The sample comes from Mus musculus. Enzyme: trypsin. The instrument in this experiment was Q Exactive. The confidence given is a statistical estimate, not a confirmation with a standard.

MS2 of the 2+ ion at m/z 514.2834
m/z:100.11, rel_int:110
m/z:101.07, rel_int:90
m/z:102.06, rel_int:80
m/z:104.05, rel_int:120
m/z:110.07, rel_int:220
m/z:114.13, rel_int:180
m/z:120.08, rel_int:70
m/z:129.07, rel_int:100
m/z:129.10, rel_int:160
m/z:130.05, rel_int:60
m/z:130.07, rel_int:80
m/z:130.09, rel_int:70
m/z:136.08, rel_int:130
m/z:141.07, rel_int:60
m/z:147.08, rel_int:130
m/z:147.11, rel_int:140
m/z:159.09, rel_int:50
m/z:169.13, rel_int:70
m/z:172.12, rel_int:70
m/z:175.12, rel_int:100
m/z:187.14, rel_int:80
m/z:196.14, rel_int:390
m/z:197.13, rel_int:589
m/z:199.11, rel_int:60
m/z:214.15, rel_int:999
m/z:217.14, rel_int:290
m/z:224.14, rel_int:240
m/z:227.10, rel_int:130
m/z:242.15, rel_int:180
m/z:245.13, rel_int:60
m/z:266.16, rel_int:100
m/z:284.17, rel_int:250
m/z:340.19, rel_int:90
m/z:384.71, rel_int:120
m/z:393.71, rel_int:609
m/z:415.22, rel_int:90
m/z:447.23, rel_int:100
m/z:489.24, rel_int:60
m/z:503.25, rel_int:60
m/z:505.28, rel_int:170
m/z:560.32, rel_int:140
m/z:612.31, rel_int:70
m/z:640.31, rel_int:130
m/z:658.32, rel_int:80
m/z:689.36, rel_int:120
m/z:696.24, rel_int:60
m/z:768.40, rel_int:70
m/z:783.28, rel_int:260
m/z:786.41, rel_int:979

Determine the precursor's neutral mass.
It comes to 1026.552 Da, via (m/z − 1.00728) × 2.

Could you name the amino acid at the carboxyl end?
K (lysine).

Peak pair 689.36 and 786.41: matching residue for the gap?
The match is proline (P): gap 97.05, residue mass 97.05.

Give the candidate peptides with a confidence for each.
QLPELYHK (almost certain, 99%)

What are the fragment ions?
[(147.11, "y1"), (284.17, "y2"), (447.23, "y3"), (560.32, "y4"), (689.36, "y5"), (786.41, "y6"), (393.71, "y6²⁺"), (242.15, "b2"), (129.10, "y1-H2O"), (130.09, "y1-NH3"), (266.16, "y2-H2O"), (768.40, "y6-H2O"), (384.71, "y6-H2O²⁺"), (224.14, "b2-H2O"), (101.07, "a1"), (214.15, "a2"), (505.28, "precursor-H2O²⁺"), (199.11, "internal PE-CO"), (227.10, "internal PE"), (340.19, "internal LPE"), (503.25, "internal PELY"), (640.31, "internal PELYH"), (102.06, "immonium E"), (110.07, "immonium H"), (136.08, "immonium Y")]

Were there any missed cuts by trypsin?
No missed sites.

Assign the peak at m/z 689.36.
The ion at m/z 689.36 is y5, corresponding to the last 5 residues (ELYHK), charge 1+.

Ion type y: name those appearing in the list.
y1, y2, y3, y4, y5 and y6.